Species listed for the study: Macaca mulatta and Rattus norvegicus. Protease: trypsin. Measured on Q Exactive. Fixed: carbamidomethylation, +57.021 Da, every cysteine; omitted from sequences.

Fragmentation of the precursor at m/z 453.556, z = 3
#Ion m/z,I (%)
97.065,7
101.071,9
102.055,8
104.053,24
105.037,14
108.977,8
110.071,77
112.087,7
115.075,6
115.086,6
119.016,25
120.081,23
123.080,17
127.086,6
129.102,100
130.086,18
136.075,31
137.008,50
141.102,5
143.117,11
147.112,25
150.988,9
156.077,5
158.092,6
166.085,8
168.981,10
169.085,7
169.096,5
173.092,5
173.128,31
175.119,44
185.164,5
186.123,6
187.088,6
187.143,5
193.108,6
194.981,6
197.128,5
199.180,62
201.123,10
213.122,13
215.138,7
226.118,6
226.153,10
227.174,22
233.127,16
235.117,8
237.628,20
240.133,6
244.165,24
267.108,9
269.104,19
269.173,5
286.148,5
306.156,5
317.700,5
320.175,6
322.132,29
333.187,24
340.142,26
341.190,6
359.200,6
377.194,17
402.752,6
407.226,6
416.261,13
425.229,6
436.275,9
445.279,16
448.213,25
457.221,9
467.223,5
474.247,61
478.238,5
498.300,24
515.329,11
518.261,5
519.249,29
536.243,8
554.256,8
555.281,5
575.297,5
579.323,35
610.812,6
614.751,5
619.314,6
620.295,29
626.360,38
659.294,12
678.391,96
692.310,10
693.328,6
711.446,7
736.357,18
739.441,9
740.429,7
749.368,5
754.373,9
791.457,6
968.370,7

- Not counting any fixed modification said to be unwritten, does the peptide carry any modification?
  Yes. Modification list: deamidation on Q3.

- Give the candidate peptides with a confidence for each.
  SIQ[Deamidated]HSISMPAMR [0.95]

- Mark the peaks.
  104.053: imm. M
110.071: imm. H
112.087: imm. R-NH3
158.092: y1-NH3
173.128: a2
175.119: y1
201.123: b2
237.628: y4^2
306.156: y2
377.194: y3
457.221: y4-NH3
467.223: b4
474.247: y4
536.243: b5-H2O
554.256: b5
736.357: b7-H2O
754.373: b7

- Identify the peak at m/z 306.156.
  Assignment for m/z 306.156: y2, i.e. the last 2 residues (MR), charge 1+.

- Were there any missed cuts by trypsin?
  No site was missed.

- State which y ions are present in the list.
  y1, y2, y3 and y4.